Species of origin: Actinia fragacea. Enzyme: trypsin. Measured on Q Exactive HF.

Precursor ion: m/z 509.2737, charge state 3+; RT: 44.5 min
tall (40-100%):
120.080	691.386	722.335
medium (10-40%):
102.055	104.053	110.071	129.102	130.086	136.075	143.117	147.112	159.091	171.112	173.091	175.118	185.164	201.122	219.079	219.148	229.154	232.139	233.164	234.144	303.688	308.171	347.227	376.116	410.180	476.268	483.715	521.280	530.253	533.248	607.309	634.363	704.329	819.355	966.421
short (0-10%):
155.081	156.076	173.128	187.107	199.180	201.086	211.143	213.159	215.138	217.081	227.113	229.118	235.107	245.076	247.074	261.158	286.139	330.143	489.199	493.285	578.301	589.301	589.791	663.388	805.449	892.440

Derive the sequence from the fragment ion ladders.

From precursor m/z 509.2737 and charge 3+, the neutral mass comes to 1524.799 Da.

y series (read from the C-terminus; start 19.018, water plus a proton):
y1 147.112: +128.094 = K
y2 234.144: +87.032 = S
y3 347.227: +113.083 = L/I
y4 476.268: +129.041 = E
y5 607.309: +131.041 = M
y6 722.335: +115.026 = D
y8 892.440: +170.105 = a gap consistent with A + V, or G + L/I
Delta mass, final y ion to intact peptide (MH+): 633.37 = unidentified residues

b ladder (N-terminus first), start = proton (1.007):
b2 171.112: +170.105 = a gap consistent with A + V, or G + L/I
b3 308.171: +137.059 = H
b 521.280: +213.109 = a gap consistent with G + R, or N + V
b 634.363: +113.083 = L/I
b 691.386: +57.023 = G

Across the two ladders, b 691.386 to the complement of y 722.335: 113.09 = L/I

These steps get as far as {170.105}H{213.109}LGLDMELSK, leaving the gaps open. Each L may be isoleucine.

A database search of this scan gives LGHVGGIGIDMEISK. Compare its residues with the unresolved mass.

- LG: calculated 170.106, observed 170.105
- VGG: calculated 213.111, observed 213.109
Total: 1524.797 Da calculated, 1524.799 Da from the precursor.

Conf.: near certain, 99%
Fragment assignments: immonium E = 102.06, immonium M = 104.05, immonium H = 110.07, y1-H2O+ = 129.10, y1-NH3+ = 130.09, a2+ = 143.12, y1+ = 147.11, b2+ = 171.11, y2+ = 234.14, int. GID = 286.14, b3+ = 308.17, y3+ = 347.23, int. DME = 376.12, y4+ = 476.27, int. IDME = 489.20, a6+ = 493.29, b6+ = 521.28, y5-H2O+ = 589.30, y5+ = 607.31, b7+ = 634.36, a8+ = 663.39, b8+ = 691.39, y6-H2O+ = 704.33, y6+ = 722.34, y8+ = 892.44